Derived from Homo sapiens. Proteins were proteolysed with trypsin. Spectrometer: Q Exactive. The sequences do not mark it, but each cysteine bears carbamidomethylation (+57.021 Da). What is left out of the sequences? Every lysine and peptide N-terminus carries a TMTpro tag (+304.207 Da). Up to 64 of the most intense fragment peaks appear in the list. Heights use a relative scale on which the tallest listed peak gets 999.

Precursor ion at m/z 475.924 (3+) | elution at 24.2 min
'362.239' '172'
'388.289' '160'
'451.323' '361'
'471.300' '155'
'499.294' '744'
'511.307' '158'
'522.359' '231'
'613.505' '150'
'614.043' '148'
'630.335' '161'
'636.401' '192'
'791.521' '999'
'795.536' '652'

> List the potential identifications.
GHMCNAK - 99%

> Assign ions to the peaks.
b1 362.239
y1 451.323
a2 471.300
b2 499.294
y2 522.359
b3 630.335
y3 636.401

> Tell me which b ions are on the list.
b1, b2 and b3.

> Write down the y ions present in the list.
y1, y2 and y3.

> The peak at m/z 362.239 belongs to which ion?
The ion at m/z 362.239 is b1, corresponding to the first residue (G), charge 1+.

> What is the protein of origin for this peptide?
Gamma-tubulin complex component 3 (TUBGCP3, Q96CW5), residues 683 to 689.